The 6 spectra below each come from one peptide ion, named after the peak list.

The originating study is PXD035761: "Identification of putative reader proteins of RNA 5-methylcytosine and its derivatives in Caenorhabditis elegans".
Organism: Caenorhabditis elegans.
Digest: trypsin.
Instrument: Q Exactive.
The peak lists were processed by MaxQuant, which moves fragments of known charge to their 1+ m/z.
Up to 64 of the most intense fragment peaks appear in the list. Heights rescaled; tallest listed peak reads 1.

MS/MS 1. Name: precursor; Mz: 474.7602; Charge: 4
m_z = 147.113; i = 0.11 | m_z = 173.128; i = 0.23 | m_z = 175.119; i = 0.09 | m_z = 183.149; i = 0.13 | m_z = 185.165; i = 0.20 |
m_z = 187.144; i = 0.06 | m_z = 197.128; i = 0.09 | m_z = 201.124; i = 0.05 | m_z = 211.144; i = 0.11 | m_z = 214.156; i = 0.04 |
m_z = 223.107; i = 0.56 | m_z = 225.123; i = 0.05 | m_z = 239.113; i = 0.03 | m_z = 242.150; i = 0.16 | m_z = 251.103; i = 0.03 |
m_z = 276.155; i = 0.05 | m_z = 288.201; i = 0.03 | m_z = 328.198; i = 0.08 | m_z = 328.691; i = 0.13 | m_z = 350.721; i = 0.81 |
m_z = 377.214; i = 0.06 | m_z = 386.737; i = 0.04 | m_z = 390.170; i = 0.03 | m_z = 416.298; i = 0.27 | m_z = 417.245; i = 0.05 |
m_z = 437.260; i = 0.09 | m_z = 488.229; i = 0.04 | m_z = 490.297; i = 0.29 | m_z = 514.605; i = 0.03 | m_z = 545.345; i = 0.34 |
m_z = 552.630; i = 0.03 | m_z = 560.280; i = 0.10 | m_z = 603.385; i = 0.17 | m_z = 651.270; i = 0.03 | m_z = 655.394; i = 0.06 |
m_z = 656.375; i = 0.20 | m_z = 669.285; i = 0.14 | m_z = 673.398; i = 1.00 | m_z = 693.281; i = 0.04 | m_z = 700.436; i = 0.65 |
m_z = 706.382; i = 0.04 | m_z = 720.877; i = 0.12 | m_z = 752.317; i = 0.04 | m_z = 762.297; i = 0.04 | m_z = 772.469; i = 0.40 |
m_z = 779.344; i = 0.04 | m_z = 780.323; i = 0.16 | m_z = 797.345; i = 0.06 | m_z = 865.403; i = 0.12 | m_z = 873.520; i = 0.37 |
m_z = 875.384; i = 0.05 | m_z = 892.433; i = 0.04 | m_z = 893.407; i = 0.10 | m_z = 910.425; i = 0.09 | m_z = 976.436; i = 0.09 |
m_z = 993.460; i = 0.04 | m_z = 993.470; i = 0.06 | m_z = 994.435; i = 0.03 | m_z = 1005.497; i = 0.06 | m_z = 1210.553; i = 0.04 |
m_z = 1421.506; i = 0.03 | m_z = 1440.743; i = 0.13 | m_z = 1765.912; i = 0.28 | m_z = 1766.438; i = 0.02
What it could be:
1. IQLTHDDSITVQELRK: 99%
Modifications: none
Share of listed intensity explained: 49%
Protein match: Cathepsin F (tag-196, O16454)
Interpreted peaks:
m_z = 147.113; i = 0.11; id = y1 | m_z = 173.128; i = 0.23; id = int. SI-CO | m_z = 175.119; i = 0.09; id = ? | m_z = 183.149; i = 0.13; id = ? | m_z = 185.165; i = 0.20; id = ? |
m_z = 187.144; i = 0.06; id = ? | m_z = 197.128; i = 0.09; id = ? | m_z = 201.124; i = 0.05; id = int. SI | m_z = 211.144; i = 0.11; id = ? | m_z = 214.156; i = 0.04; id = a2 |
m_z = 223.107; i = 0.56; id = ? | m_z = 225.123; i = 0.05; id = b2-NH3 | m_z = 239.113; i = 0.03; id = int. TH | m_z = 242.150; i = 0.16; id = b2 | m_z = 251.103; i = 0.03; id = ? |
m_z = 276.155; i = 0.05; id = ? | m_z = 288.201; i = 0.03; id = ? | m_z = 328.198; i = 0.08; id = y5-H2O²⁺ | m_z = 328.691; i = 0.13; id = y5-NH3²⁺ | m_z = 350.721; i = 0.81; id = ? |
m_z = 377.214; i = 0.06; id = ? | m_z = 386.737; i = 0.04; id = y6²⁺ | m_z = 390.170; i = 0.03; id = ? | m_z = 416.298; i = 0.27; id = y3 | m_z = 417.245; i = 0.05; id = ? |
m_z = 437.260; i = 0.09; id = y7²⁺ | m_z = 488.229; i = 0.04; id = ? | m_z = 490.297; i = 0.29; id = ? | m_z = 514.605; i = 0.03; id = y13³⁺ | m_z = 545.345; i = 0.34; id = y4 |
m_z = 552.630; i = 0.03; id = ? | m_z = 560.280; i = 0.10; id = ? | m_z = 603.385; i = 0.17; id = ? | m_z = 651.270; i = 0.03; id = ? | m_z = 655.394; i = 0.06; id = y5-H2O |
m_z = 656.375; i = 0.20; id = y5-NH3 | m_z = 669.285; i = 0.14; id = ? | m_z = 673.398; i = 1.00; id = y5 | m_z = 693.281; i = 0.04; id = ? | m_z = 700.436; i = 0.65; id = ? |
m_z = 706.382; i = 0.04; id = ? | m_z = 720.877; i = 0.12; id = y12²⁺ | m_z = 752.317; i = 0.04; id = ? | m_z = 762.297; i = 0.04; id = ? | m_z = 772.469; i = 0.40; id = y6 |
m_z = 779.344; i = 0.04; id = ? | m_z = 780.323; i = 0.16; id = ? | m_z = 797.345; i = 0.06; id = ? | m_z = 865.403; i = 0.12; id = ? | m_z = 873.520; i = 0.37; id = y7 |
m_z = 875.384; i = 0.05; id = ? | m_z = 892.433; i = 0.04; id = ? | m_z = 893.407; i = 0.10; id = b8-NH3 | m_z = 910.425; i = 0.09; id = b8 | m_z = 976.436; i = 0.09; id = ? |
m_z = 993.460; i = 0.04; id = ? | m_z = 993.470; i = 0.06; id = ? | m_z = 994.435; i = 0.03; id = ? | m_z = 1005.497; i = 0.06; id = b9-H2O | m_z = 1210.553; i = 0.04; id = ? |
m_z = 1421.506; i = 0.03; id = ? | m_z = 1440.743; i = 0.13; id = y12 | m_z = 1765.912; i = 0.28; id = y15-NH3 | m_z = 1766.438; i = 0.02; id = ?

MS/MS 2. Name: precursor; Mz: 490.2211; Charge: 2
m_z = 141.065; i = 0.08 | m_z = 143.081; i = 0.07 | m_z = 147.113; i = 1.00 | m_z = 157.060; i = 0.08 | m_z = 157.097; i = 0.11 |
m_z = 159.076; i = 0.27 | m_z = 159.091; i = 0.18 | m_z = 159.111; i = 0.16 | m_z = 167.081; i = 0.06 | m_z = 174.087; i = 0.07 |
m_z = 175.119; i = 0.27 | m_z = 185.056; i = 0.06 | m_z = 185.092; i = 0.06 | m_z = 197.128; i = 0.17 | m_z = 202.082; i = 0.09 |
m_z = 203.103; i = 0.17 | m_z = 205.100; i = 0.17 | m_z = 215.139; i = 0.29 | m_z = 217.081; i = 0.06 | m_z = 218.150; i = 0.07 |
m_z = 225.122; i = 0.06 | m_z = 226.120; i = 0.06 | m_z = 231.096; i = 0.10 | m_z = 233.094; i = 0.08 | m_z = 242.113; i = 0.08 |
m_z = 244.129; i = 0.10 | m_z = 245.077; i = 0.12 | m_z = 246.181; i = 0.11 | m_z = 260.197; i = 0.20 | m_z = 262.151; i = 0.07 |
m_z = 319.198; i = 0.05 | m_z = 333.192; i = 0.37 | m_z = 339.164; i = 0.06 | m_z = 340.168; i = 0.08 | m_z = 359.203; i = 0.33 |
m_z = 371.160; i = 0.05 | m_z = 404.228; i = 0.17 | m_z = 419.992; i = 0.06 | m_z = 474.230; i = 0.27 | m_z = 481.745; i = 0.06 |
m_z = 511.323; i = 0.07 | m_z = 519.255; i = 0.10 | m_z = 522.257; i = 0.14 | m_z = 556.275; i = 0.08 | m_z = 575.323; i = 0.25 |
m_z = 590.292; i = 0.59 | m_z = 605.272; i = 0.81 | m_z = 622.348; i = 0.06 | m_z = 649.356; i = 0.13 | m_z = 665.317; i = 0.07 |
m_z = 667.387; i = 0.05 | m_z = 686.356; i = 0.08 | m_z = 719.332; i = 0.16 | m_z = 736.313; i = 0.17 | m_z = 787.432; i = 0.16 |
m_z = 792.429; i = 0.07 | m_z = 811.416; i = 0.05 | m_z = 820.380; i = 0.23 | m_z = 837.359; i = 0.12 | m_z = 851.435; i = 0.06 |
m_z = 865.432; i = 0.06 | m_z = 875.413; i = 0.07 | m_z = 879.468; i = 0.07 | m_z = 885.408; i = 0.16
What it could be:
1. AATMMDSPR: 99%
Modifications: none
Share of listed intensity explained: 23%
Interpreted peaks:
m_z = 141.065; i = 0.08; id = ? | m_z = 143.081; i = 0.07; id = b2 | m_z = 147.113; i = 1.00; id = ? | m_z = 157.060; i = 0.08; id = ? | m_z = 157.097; i = 0.11; id = ? |
m_z = 159.076; i = 0.27; id = ? | m_z = 159.091; i = 0.18; id = ? | m_z = 159.111; i = 0.16; id = ? | m_z = 167.081; i = 0.06; id = ? | m_z = 174.087; i = 0.07; id = ? |
m_z = 175.119; i = 0.27; id = y1 | m_z = 185.056; i = 0.06; id = ? | m_z = 185.092; i = 0.06; id = ? | m_z = 197.128; i = 0.17; id = ? | m_z = 202.082; i = 0.09; id = ? |
m_z = 203.103; i = 0.17; id = ? | m_z = 205.100; i = 0.17; id = ? | m_z = 215.139; i = 0.29; id = ? | m_z = 217.081; i = 0.06; id = ? | m_z = 218.150; i = 0.07; id = ? |
m_z = 225.122; i = 0.06; id = ? | m_z = 226.120; i = 0.06; id = b3-H2O | m_z = 231.096; i = 0.10; id = ? | m_z = 233.094; i = 0.08; id = ? | m_z = 242.113; i = 0.08; id = ? |
m_z = 244.129; i = 0.10; id = b3 | m_z = 245.077; i = 0.12; id = ? | m_z = 246.181; i = 0.11; id = ? | m_z = 260.197; i = 0.20; id = ? | m_z = 262.151; i = 0.07; id = ? |
m_z = 319.198; i = 0.05; id = ? | m_z = 333.192; i = 0.37; id = ? | m_z = 339.164; i = 0.06; id = ? | m_z = 340.168; i = 0.08; id = ? | m_z = 359.203; i = 0.33; id = y3 |
m_z = 371.160; i = 0.05; id = ? | m_z = 404.228; i = 0.17; id = ? | m_z = 419.992; i = 0.06; id = ? | m_z = 474.230; i = 0.27; id = y4 | m_z = 481.745; i = 0.06; id = ? |
m_z = 511.323; i = 0.07; id = ? | m_z = 519.255; i = 0.10; id = ? | m_z = 522.257; i = 0.14; id = ? | m_z = 556.275; i = 0.08; id = ? | m_z = 575.323; i = 0.25; id = ? |
m_z = 590.292; i = 0.59; id = ? | m_z = 605.272; i = 0.81; id = y5 | m_z = 622.348; i = 0.06; id = ? | m_z = 649.356; i = 0.13; id = ? | m_z = 665.317; i = 0.07; id = ? |
m_z = 667.387; i = 0.05; id = ? | m_z = 686.356; i = 0.08; id = ? | m_z = 719.332; i = 0.16; id = ? | m_z = 736.313; i = 0.17; id = y6 | m_z = 787.432; i = 0.16; id = ? |
m_z = 792.429; i = 0.07; id = ? | m_z = 811.416; i = 0.05; id = ? | m_z = 820.380; i = 0.23; id = ? | m_z = 837.359; i = 0.12; id = y7 | m_z = 851.435; i = 0.06; id = ? |
m_z = 865.432; i = 0.06; id = ? | m_z = 875.413; i = 0.07; id = ? | m_z = 879.468; i = 0.07; id = ? | m_z = 885.408; i = 0.16; id = ?

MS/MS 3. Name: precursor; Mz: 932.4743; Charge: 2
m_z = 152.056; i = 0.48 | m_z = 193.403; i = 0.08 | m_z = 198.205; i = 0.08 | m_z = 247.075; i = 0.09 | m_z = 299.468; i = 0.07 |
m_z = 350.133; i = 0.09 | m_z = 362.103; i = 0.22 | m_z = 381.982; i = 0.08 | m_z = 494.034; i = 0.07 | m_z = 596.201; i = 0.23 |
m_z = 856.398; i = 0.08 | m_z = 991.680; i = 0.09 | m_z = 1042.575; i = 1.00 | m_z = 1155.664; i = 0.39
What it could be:
1. DMDYAILPVDTQLIEK: 90%
Modifications: none
Share of listed intensity explained: 66%
Protein match: Vitellogenin-1 (vit-1, P55155)
Interpreted peaks:
m_z = 152.056; i = 0.48; id = ? | m_z = 193.403; i = 0.08; id = ? | m_z = 198.205; i = 0.08; id = ? | m_z = 247.075; i = 0.09; id = b2 | m_z = 299.468; i = 0.07; id = ? |
m_z = 350.133; i = 0.09; id = int. DYA | m_z = 362.103; i = 0.22; id = b3 | m_z = 381.982; i = 0.08; id = ? | m_z = 494.034; i = 0.07; id = ? | m_z = 596.201; i = 0.23; id = b5 |
m_z = 856.398; i = 0.08; id = ? | m_z = 991.680; i = 0.09; id = ? | m_z = 1042.575; i = 1.00; id = y9 | m_z = 1155.664; i = 0.39; id = y10

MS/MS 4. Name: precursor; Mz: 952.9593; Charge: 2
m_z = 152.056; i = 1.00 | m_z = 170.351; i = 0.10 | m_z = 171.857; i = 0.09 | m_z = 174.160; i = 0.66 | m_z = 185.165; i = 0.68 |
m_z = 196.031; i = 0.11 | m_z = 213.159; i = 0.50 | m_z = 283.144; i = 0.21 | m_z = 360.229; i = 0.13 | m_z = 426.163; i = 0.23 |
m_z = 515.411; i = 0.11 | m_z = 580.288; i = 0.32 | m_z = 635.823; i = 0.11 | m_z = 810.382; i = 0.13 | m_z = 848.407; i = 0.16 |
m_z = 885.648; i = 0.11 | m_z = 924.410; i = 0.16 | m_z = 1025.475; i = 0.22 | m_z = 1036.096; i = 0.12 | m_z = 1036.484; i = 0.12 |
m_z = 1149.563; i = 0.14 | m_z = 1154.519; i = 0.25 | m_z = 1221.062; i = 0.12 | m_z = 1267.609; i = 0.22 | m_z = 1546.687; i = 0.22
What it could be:
1. LVFYDLETNTETGSTSK: 99%
Modifications: none
Share of listed intensity explained: 46%
Protein match: Uncharacterized protein C45G9.5 (C45G9.5, Q09278)
Interpreted peaks:
m_z = 152.056; i = 1.00; id = ? | m_z = 170.351; i = 0.10; id = ? | m_z = 171.857; i = 0.09; id = ? | m_z = 174.160; i = 0.66; id = ? | m_z = 185.165; i = 0.68; id = a2 |
m_z = 196.031; i = 0.11; id = ? | m_z = 213.159; i = 0.50; id = b2 | m_z = 283.144; i = 0.21; id = ? | m_z = 360.229; i = 0.13; id = b3 | m_z = 426.163; i = 0.23; id = int. FYD |
m_z = 515.411; i = 0.11; id = ? | m_z = 580.288; i = 0.32; id = y6 | m_z = 635.823; i = 0.11; id = ? | m_z = 810.382; i = 0.13; id = y8 | m_z = 848.407; i = 0.16; id = ? |
m_z = 885.648; i = 0.11; id = ? | m_z = 924.410; i = 0.16; id = y9 | m_z = 1025.475; i = 0.22; id = y10 | m_z = 1036.096; i = 0.12; id = ? | m_z = 1036.484; i = 0.12; id = ? |
m_z = 1149.563; i = 0.14; id = ? | m_z = 1154.519; i = 0.25; id = y11 | m_z = 1221.062; i = 0.12; id = ? | m_z = 1267.609; i = 0.22; id = y12 | m_z = 1546.687; i = 0.22; id = ?

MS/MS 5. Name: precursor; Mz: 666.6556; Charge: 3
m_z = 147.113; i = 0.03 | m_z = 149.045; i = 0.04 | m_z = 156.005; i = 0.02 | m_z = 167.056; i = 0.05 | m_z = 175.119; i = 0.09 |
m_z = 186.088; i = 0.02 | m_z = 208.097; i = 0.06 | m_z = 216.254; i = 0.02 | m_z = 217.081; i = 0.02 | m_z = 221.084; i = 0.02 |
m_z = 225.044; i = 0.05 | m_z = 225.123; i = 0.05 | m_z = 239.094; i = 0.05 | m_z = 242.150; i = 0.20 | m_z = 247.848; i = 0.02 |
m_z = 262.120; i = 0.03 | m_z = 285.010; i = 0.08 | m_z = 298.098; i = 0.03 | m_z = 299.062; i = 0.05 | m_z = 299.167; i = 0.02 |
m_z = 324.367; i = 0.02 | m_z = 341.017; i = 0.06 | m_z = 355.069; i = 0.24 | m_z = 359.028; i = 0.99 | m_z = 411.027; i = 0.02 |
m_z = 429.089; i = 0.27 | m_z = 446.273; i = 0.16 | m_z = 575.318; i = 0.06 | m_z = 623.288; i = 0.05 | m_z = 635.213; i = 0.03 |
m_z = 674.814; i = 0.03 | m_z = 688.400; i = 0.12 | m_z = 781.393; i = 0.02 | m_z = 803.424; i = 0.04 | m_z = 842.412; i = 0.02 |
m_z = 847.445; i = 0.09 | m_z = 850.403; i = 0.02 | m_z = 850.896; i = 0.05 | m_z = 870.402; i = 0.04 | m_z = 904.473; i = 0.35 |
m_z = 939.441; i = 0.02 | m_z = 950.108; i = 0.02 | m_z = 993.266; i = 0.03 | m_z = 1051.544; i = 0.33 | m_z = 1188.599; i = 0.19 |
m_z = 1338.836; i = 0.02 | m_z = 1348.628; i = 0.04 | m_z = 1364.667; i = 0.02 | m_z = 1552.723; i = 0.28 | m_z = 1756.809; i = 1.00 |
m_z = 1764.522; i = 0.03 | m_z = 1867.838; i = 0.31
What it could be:
1. LQGFGFC(cam)HFTDLEGTLR: 99%
Modifications: carbamidomethylation on C7
Share of listed intensity explained: 58%
Protein match: RRM domain-containing protein (rbm-25, H2L2D0)
Interpreted peaks:
m_z = 147.113; i = 0.03; id = ? | m_z = 149.045; i = 0.04; id = ? | m_z = 156.005; i = 0.02; id = ? | m_z = 167.056; i = 0.05; id = ? | m_z = 175.119; i = 0.09; id = y1 |
m_z = 186.088; i = 0.02; id = int. QG | m_z = 208.097; i = 0.06; id = ? | m_z = 216.254; i = 0.02; id = ? | m_z = 217.081; i = 0.02; id = int. TD | m_z = 221.084; i = 0.02; id = ? |
m_z = 225.044; i = 0.05; id = ? | m_z = 225.123; i = 0.05; id = b2-NH3 | m_z = 239.094; i = 0.05; id = ? | m_z = 242.150; i = 0.20; id = b2 | m_z = 247.848; i = 0.02; id = ? |
m_z = 262.120; i = 0.03; id = int. GFG | m_z = 285.010; i = 0.08; id = ? | m_z = 298.098; i = 0.03; id = int. C(cam)H | m_z = 299.062; i = 0.05; id = ? | m_z = 299.167; i = 0.02; id = b3 |
m_z = 324.367; i = 0.02; id = ? | m_z = 341.017; i = 0.06; id = ? | m_z = 355.069; i = 0.24; id = ? | m_z = 359.028; i = 0.99; id = ? | m_z = 411.027; i = 0.02; id = ? |
m_z = 429.089; i = 0.27; id = ? | m_z = 446.273; i = 0.16; id = y4 | m_z = 575.318; i = 0.06; id = y5 | m_z = 623.288; i = 0.05; id = ? | m_z = 635.213; i = 0.03; id = ? |
m_z = 674.814; i = 0.03; id = y11²⁺ | m_z = 688.400; i = 0.12; id = y6 | m_z = 781.393; i = 0.02; id = ? | m_z = 803.424; i = 0.04; id = y7 | m_z = 842.412; i = 0.02; id = ? |
m_z = 847.445; i = 0.09; id = ? | m_z = 850.403; i = 0.02; id = y14²⁺ | m_z = 850.896; i = 0.05; id = ? | m_z = 870.402; i = 0.04; id = y15-NH3²⁺ | m_z = 904.473; i = 0.35; id = y8 |
m_z = 939.441; i = 0.02; id = ? | m_z = 950.108; i = 0.02; id = ? | m_z = 993.266; i = 0.03; id = ? | m_z = 1051.544; i = 0.33; id = y9 | m_z = 1188.599; i = 0.19; id = y10 |
m_z = 1338.836; i = 0.02; id = ? | m_z = 1348.628; i = 0.04; id = y11 | m_z = 1364.667; i = 0.02; id = ? | m_z = 1552.723; i = 0.28; id = y13 | m_z = 1756.809; i = 1.00; id = y15 |
m_z = 1764.522; i = 0.03; id = ? | m_z = 1867.838; i = 0.31; id = y16-NH3

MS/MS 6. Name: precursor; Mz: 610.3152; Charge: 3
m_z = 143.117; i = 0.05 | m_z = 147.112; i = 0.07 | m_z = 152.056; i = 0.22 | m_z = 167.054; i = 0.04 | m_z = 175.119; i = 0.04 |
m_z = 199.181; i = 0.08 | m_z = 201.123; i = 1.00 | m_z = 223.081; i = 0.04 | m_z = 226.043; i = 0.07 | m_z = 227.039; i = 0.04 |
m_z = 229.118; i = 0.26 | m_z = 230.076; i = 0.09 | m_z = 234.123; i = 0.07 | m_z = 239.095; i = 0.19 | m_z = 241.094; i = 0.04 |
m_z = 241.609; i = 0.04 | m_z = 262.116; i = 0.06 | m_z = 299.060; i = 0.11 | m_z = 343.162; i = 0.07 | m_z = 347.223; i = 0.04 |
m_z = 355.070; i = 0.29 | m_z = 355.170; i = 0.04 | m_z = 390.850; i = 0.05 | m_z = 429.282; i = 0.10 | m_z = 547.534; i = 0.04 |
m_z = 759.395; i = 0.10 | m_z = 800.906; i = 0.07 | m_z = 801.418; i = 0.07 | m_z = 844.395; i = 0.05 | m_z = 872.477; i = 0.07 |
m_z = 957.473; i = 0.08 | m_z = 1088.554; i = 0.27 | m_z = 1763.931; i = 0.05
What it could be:
1. DLGINDISELSENPGKK: 90%
Modifications: none
Share of listed intensity explained: 54%
Protein match: Protein lilliputian (spat-2, A0A1I6CM95)
Interpreted peaks:
m_z = 143.117; i = 0.05; id = ? | m_z = 147.112; i = 0.07; id = y1 | m_z = 152.056; i = 0.22; id = ? | m_z = 167.054; i = 0.04; id = ? | m_z = 175.119; i = 0.04; id = ? |
m_z = 199.181; i = 0.08; id = ? | m_z = 201.123; i = 1.00; id = a2 | m_z = 223.081; i = 0.04; id = ? | m_z = 226.043; i = 0.07; id = ? | m_z = 227.039; i = 0.04; id = ? |
m_z = 229.118; i = 0.26; id = b2 | m_z = 230.076; i = 0.09; id = int. ND | m_z = 234.123; i = 0.07; id = ? | m_z = 239.095; i = 0.19; id = ? | m_z = 241.094; i = 0.04; id = ? |
m_z = 241.609; i = 0.04; id = ? | m_z = 262.116; i = 0.06; id = ? | m_z = 299.060; i = 0.11; id = ? | m_z = 343.162; i = 0.07; id = int. IND | m_z = 347.223; i = 0.04; id = ? |
m_z = 355.070; i = 0.29; id = ? | m_z = 355.170; i = 0.04; id = ? | m_z = 390.850; i = 0.05; id = ? | m_z = 429.282; i = 0.10; id = y4 | m_z = 547.534; i = 0.04; id = ? |
m_z = 759.395; i = 0.10; id = y7 | m_z = 800.906; i = 0.07; id = y15²⁺ | m_z = 801.418; i = 0.07; id = ? | m_z = 844.395; i = 0.05; id = ? | m_z = 872.477; i = 0.07; id = y8 |
m_z = 957.473; i = 0.08; id = ? | m_z = 1088.554; i = 0.27; id = y10 | m_z = 1763.931; i = 0.05; id = ?